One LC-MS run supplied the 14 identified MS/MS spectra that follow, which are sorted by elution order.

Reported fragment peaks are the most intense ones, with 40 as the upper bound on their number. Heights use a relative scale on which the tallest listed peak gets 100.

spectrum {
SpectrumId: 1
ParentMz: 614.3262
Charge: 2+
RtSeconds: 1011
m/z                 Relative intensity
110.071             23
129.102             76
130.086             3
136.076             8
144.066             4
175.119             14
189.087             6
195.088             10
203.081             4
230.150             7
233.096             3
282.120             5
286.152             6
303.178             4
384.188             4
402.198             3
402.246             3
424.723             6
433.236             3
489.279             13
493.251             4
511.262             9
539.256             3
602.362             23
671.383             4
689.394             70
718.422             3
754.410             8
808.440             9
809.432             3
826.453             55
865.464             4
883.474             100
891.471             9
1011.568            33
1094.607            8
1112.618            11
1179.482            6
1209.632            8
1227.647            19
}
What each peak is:
* 175.119 = y1
* 303.178 = y2
* 402.246 = y3
* 489.279 = y4
* 602.362 = y5
* 689.394 = y6
* 826.453 = y7
* 883.474 = y8
* 1011.568 = y9
* 1112.618 = y10
* 402.198 = b4
* 539.256 = b5
* 286.152 = y2-17
* 671.383 = y6-18
* 808.440 = y7-18
* 809.432 = y7-17
* 865.464 = y8-18
* 433.236 = y8-18^2+
* 1094.607 = y10-18
* 384.188 = b4-18
* 189.087 = a2
* 511.262 = a5
* 1227.647 = precursor
* 195.088 = internal GH
* 230.150 = internal TK
* 282.120 = internal GHS
* 110.071 = immonium H
Proposed sequence: DTKGHSLSVQR (near certain)
Mass error: +0.9 ppm
Share of listed intensity explained: 76%
Backbone bonds with an ion: 10 of 10
Protein match: Protein mono-ADP-ribosyltransferase PARP14 (PARP14, Q460N5)
Protein's organism: Homo sapiens
Residues whose order the peaks leave open: none

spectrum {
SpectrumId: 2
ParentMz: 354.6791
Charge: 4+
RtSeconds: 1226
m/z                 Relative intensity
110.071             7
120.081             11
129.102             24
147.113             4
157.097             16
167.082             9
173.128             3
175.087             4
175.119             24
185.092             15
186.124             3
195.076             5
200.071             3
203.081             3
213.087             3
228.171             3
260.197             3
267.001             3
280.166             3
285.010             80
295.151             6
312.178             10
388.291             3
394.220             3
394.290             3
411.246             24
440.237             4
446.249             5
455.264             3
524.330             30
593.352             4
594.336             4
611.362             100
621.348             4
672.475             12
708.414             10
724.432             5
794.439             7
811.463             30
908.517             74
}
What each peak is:
* 175.119 = y1
* 440.237 = y3
* 724.432 = y5
* 811.463 = y6
* 908.517 = y7
* 794.439 = y6-17
* 446.249 = y7-17^2+
* 110.071 = immonium H
* 120.081 = immonium F
Proposed sequence: NFMDPSKRHQR (near certain)
Mass error: -1.1 ppm
Share of listed intensity explained: 29%
Backbone bonds with an ion: 5 of 10
Protein match: Tartrate-resistant acid phosphatase type 5 (ACP5, P13686)
Protein's organism: Homo sapiens
Residues whose order the peaks leave open: N1-D4, K7-R8, H9-Q10

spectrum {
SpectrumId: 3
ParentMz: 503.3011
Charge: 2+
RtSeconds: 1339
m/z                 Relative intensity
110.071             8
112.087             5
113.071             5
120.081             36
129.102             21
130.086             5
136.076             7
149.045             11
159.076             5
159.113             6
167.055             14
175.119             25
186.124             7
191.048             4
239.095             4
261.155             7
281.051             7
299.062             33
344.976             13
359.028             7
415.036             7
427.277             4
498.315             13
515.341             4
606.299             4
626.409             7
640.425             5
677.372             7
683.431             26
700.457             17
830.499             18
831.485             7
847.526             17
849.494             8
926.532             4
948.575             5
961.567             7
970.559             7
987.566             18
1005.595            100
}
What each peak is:
* 175.119 = y1
* 515.341 = y4
* 700.457 = y6
* 847.526 = y7
* 948.575 = y8
* 159.076 = b2
* 831.485 = b8
* 427.277 = y3-17
* 498.315 = y4-17
* 626.409 = y5-17
* 683.431 = y6-17
* 830.499 = y7-17
* 1005.595 = precursor
* 112.087 = immonium R-17
* 120.081 = immonium F
Proposed sequence: GTFGKALRR (near certain)
Mass error: -0.3 ppm
Share of listed intensity explained: 56%
Backbone bonds with an ion: 5 of 8
Protein match: Leucine-rich repeats and immunoglobulin-like domains protein 3 (LRIG3, Q6UXM1)
Protein's organism: Homo sapiens
Residues whose order the peaks leave open: G4-K5, A6-R8

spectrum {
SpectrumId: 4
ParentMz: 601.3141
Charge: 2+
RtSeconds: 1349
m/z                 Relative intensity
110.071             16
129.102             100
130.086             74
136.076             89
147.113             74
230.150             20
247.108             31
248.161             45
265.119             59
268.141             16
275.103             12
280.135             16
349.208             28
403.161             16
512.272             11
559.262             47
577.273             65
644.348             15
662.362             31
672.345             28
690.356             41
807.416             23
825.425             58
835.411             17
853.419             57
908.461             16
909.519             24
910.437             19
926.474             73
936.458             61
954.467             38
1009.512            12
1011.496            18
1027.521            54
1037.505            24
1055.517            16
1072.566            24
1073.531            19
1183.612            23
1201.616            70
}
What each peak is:
* 147.113 = y1
* 248.161 = y2
* 349.208 = y3
* 512.272 = y4
* 909.519 = y7
* 577.273 = b4
* 690.356 = b5
* 853.419 = b6
* 954.467 = b7
* 1055.517 = b8
* 129.102 = y1-18
* 130.086 = y1-17
* 230.150 = y2-18
* 275.103 = b2-18
* 403.161 = b3-18
* 559.262 = b4-18
* 280.135 = b4-18^2+
* 672.345 = b5-18
* 835.411 = b6-18
* 936.458 = b7-18
* 1037.505 = b8-18
* 265.119 = a2
* 662.362 = a5
* 825.425 = a6
* 926.474 = a7
* 1027.521 = a8
* 1201.616 = precursor
* 136.076 = immonium Y
Proposed sequence: EYQRIYTTK (near certain)
Mass error: -0.2 ppm
Share of listed intensity explained: 84%
Backbone bonds with an ion: 6 of 8
Protein match: Neuroblast differentiation-associated protein AHNAK (AHNAK, Q09666)
Protein's organism: Homo sapiens
Residues whose order the peaks leave open: E1-Y2, Q3-R4

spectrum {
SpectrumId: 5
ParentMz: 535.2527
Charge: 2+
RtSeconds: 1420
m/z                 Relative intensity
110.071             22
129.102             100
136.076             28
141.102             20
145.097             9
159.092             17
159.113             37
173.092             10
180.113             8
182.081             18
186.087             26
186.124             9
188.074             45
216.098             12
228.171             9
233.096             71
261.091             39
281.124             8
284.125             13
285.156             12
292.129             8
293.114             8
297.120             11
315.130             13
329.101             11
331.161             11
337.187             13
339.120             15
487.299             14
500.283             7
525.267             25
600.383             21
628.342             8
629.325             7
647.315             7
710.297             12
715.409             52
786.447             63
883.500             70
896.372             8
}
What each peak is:
* 182.081 = y1
* 525.267 = y4
* 261.091 = b2
* 292.129 = y2-18
* 293.114 = y2-17
* 233.096 = a2
* 285.156 = internal ANV
* 297.120 = internal EAN-18
* 315.130 = internal EAN
* 136.076 = immonium Y
Proposed sequence: MEANVKSQY (very likely)
Mass error: -0.1 ppm
Share of listed intensity explained: 26%
Backbone bonds with an ion: 3 of 8
Protein match: Cyclin-T1 (CCNT1, O60563)
Protein's organism: Homo sapiens
Residues whose order the peaks leave open: M1-E2, A3-V5, K6-Q8

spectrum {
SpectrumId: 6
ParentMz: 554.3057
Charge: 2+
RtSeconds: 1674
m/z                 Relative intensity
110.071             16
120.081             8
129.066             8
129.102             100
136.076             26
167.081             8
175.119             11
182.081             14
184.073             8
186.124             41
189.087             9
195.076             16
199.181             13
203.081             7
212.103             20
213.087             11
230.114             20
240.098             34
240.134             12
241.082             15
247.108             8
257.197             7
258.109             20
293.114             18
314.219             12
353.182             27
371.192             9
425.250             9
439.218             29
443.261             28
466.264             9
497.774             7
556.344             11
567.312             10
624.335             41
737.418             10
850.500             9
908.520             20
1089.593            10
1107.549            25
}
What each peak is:
* 182.081 = y1
* 439.218 = y3
* 567.312 = y4
* 624.335 = y5
* 737.418 = y6
* 850.500 = y7
* 258.109 = b2
* 371.192 = b3
* 293.114 = y2-18
* 240.098 = b2-18
* 241.082 = b2-17
* 353.182 = b3-18
* 466.264 = b4-18
* 908.520 = b8-18
* 230.114 = a2
* 186.124 = internal GK
* 257.197 = internal KK
* 314.219 = internal GKK
* 443.261 = internal GKKE
* 136.076 = immonium Y
Proposed sequence: QELIGKKEY (near certain)
Mass error: -0.3 ppm
Share of listed intensity explained: 56%
Backbone bonds with an ion: 6 of 8
Protein match: Mis18-binding protein 1 (MIS18BP1, Q6P0N0)
Protein's organism: Homo sapiens
Residues whose order the peaks leave open: Q1-E2, K7-E8

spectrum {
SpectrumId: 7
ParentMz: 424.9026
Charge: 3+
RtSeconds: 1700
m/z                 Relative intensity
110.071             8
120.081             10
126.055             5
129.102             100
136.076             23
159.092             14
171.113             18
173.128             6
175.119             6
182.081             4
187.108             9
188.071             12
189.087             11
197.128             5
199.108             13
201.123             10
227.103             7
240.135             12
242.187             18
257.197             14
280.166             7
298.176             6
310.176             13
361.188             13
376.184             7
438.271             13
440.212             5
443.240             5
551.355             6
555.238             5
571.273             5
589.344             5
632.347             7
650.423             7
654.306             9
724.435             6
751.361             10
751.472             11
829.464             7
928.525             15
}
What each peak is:
* 589.344 = y4
* 928.525 = y7
* 571.273 = b5
* 443.240 = y3-18
* 189.087 = a2
* 159.092 = immonium W
Proposed sequence: SEKPEIKQKW (very likely)
Mass error: -1.1 ppm
Share of listed intensity explained: 12%
Backbone bonds with an ion: 3 of 9
Protein match: Nuclear factor 1 B-type (NFIB, O00712)
Protein's organism: Homo sapiens
Residues whose order the peaks leave open: S1-K3, P4-E5, K7-W10

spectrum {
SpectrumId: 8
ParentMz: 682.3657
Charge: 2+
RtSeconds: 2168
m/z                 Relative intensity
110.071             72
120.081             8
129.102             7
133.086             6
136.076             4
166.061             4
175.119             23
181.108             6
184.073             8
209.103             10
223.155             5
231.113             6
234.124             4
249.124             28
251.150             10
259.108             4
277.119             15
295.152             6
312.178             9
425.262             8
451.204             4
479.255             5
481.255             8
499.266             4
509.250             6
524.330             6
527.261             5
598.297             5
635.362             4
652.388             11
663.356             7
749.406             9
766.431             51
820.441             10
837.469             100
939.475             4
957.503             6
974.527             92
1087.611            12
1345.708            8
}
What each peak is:
* 175.119 = y1
* 312.178 = y2
* 425.262 = y3
* 524.330 = y4
* 652.388 = y5
* 766.431 = y6
* 837.469 = y7
* 974.527 = y8
* 1087.611 = y9
* 277.119 = b2
* 527.261 = b4
* 598.297 = b5
* 939.475 = b8
* 295.152 = y2-17
* 635.362 = y5-17
* 749.406 = y6-17
* 820.441 = y7-17
* 957.503 = y8-17
* 479.255 = y8-17^2+
* 259.108 = b2-18
* 509.250 = b4-18
* 249.124 = a2
* 499.266 = a4
* 181.108 = internal HA-28
* 209.103 = internal HA
* 223.155 = internal LH-28
* 251.150 = internal LH
* 451.204 = internal HANQ
* 110.071 = immonium H
* 120.081 = immonium F
Proposed sequence: EFLHANQVIHR (near certain)
Mass error: +0.9 ppm
Share of listed intensity explained: 89%
Backbone bonds with an ion: 9 of 10
Protein match: Serine/threonine-protein kinase PAK 2 (PAK2, Q13177)
Protein's organism: Homo sapiens
Residues whose order the peaks leave open: E1-F2

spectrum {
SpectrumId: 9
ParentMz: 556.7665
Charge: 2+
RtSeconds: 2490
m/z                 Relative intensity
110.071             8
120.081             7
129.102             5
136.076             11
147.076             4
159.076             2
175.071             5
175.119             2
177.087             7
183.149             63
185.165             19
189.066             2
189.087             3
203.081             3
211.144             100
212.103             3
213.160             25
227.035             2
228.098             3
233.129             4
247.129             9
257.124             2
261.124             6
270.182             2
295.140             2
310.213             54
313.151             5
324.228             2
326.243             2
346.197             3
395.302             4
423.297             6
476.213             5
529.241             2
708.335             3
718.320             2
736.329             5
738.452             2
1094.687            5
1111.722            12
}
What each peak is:
* 177.087 = y2
* 261.124 = b2
* 476.213 = b4
* 736.329 = b6
* 159.076 = y2-18
* 718.320 = b6-18
* 233.129 = a2
* 708.335 = a6
* 136.076 = immonium Y
Proposed sequence: YPNTPYISSA (very likely)
Mass error: -0.1 ppm
Share of listed intensity explained: 11%
Backbone bonds with an ion: 4 of 9
Protein match: Protein transport protein Sec31A (SEC31A, O94979)
Protein's organism: Homo sapiens
Residues whose order the peaks leave open: Y1-P2, N3-T4, P5-Y6, I7-S8, S9-A10

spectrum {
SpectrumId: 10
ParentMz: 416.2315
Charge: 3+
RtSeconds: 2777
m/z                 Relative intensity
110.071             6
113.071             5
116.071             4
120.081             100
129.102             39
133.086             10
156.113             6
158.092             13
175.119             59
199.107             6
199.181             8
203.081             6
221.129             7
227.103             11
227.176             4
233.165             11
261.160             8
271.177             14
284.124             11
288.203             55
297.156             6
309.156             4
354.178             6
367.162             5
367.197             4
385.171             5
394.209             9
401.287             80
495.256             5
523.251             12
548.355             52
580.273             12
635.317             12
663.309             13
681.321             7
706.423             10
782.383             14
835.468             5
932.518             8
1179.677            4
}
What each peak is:
* 175.119 = y1
* 288.203 = y2
* 401.287 = y3
* 548.355 = y4
* 706.423 = y6
* 835.468 = y7
* 932.518 = y8
* 158.092 = y1-17
* 271.177 = y2-17
* 297.156 = b3-18
* 394.209 = b4-18
* 523.251 = b5-18
* 580.273 = b6-18
* 681.321 = b7-18
* 199.107 = internal PE-28
* 199.181 = internal LL-28
* 227.103 = internal PE
* 227.176 = internal LL
* 233.165 = internal FL-28
* 261.160 = internal FL
* 284.124 = internal PEG
* 385.171 = internal PEGT
* 120.081 = immonium F
Proposed sequence: EGKPEGTFLLR (near certain)
Mass error: +0.7 ppm
Share of listed intensity explained: 77%
Backbone bonds with an ion: 7 of 10
Residues whose order the peaks leave open: E1-K3, G6-T7

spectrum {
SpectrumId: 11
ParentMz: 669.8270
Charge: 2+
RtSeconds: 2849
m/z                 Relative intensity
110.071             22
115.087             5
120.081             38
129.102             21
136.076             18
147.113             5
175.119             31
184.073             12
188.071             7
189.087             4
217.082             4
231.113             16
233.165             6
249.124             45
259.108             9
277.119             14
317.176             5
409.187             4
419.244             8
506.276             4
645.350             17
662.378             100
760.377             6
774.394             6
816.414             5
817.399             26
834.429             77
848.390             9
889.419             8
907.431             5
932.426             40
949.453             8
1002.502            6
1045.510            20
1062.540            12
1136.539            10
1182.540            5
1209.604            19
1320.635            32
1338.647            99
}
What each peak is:
* 175.119 = y1
* 419.244 = y3
* 662.378 = y5
* 834.429 = y7
* 949.453 = y8
* 1062.540 = y9
* 1209.604 = y10
* 277.119 = b2
* 645.350 = y5-17
* 760.377 = y6-17
* 816.414 = y7-18
* 817.399 = y7-17
* 932.426 = y8-17
* 1045.510 = y9-17
* 259.108 = b2-18
* 249.124 = a2
* 1338.647 = precursor
* 120.081 = immonium F
Proposed sequence: EFLDGDSRMLR (near certain)
Mass error: -0.3 ppm
Share of listed intensity explained: 73%
Backbone bonds with an ion: 7 of 10
Protein match: Copine-2 (CPNE2, Q96FN4)
Protein's organism: Homo sapiens
Residues whose order the peaks leave open: G5-D6, S7-R8, M9-L10

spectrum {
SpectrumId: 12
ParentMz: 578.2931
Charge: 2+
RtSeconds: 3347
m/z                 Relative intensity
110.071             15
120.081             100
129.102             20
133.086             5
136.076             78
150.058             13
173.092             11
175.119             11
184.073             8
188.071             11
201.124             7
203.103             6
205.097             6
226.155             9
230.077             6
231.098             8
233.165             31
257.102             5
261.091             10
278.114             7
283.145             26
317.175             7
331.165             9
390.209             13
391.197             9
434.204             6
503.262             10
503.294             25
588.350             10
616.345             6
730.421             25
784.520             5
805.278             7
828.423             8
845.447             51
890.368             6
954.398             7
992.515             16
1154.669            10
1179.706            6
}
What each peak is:
* 175.119 = y1
* 390.209 = y3
* 503.294 = y4
* 730.421 = y6
* 845.447 = y7
* 992.515 = y8
* 828.423 = y7-17
* 283.145 = a2
* 201.124 = internal LS
* 230.077 = internal DN
* 120.081 = immonium F
* 136.076 = immonium Y
Proposed sequence: YFDNLLSQR (near certain)
Mass error: -0.3 ppm
Share of listed intensity explained: 58%
Backbone bonds with an ion: 6 of 8
Protein match: Structural maintenance of chromosomes protein 6 (SMC6, Q96SB8)
Protein's organism: Homo sapiens
Residues whose order the peaks leave open: N4-L5, S7-Q8

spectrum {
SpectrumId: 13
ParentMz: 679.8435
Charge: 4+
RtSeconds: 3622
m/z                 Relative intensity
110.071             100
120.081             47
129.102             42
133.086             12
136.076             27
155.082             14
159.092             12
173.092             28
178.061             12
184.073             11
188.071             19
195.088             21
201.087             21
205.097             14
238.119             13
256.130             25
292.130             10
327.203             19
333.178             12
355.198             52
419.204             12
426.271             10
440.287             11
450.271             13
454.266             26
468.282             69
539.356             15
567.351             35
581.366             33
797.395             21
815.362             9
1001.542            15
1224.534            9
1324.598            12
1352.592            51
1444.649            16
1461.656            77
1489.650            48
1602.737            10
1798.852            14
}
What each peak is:
* 1001.542 = y9
* 419.204 = b3
* 815.362 = b6
* 1224.534 = b10
* 1352.592 = b11
* 1489.650 = b12
* 1602.737 = b13
* 129.102 = y1-18
* 1798.852 = b15-18
* 1324.598 = a11
* 1461.656 = a12
* 110.071 = immonium H
* 120.081 = immonium F
Proposed sequence: RFDHMQQHSGQHLITAVADHLFK (very likely)
Mass error: -0.1 ppm
Share of listed intensity explained: 44%
Backbone bonds with an ion: 7 of 22
Protein match: Alanyl-tRNA editing protein Aarsd1 (AARSD1, Q9BTE6)
Protein's organism: Homo sapiens
Residues whose order the peaks leave open: R1-D3, H4-Q6, Q7-G10, T15-K23

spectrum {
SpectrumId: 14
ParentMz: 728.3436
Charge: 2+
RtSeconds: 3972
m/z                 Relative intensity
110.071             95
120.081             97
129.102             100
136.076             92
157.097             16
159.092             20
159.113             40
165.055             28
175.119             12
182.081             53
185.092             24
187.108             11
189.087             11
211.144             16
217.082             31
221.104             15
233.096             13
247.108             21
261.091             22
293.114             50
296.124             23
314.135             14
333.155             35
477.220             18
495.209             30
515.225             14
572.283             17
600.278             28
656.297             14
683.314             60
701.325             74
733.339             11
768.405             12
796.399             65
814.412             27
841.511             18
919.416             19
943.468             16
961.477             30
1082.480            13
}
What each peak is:
* 182.081 = y1
* 495.209 = y4
* 187.108 = b2
* 600.278 = b5
* 701.325 = b6
* 814.412 = b7
* 961.477 = b8
* 293.114 = y2-18
* 683.314 = b6-18
* 796.399 = b7-18
* 943.468 = b8-18
* 159.113 = a2
* 572.283 = a5
* 157.097 = internal PS-28
* 185.092 = internal PS
* 189.087 = internal SE-28
* 217.082 = internal SE
* 296.124 = internal PSE-18
* 314.135 = internal PSE
* 515.225 = internal FEHT
* 110.071 = immonium H
* 120.081 = immonium F
* 136.076 = immonium Y
Proposed sequence: SVFEHTIFPSEY (near certain)
Mass error: +0.6 ppm
Share of listed intensity explained: 70%
Backbone bonds with an ion: 6 of 11
Protein match: Nck-associated protein 1-like (NCKAP1L, P55160)
Protein's organism: Homo sapiens
Residues whose order the peaks leave open: S1-V2, F3-H5, P9-E11

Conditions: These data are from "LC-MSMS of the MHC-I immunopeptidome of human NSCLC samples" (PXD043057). The sample material stems from Homo sapiens. Sample details: material: lung tumor tissue; clinical group: non-small cell lung carcinoma; extract: MHC class I immunoprecipitation (W6/32), eluted peptides. The peptides went into the measurement without being digested by a protease. Spectrometer: orbitrap.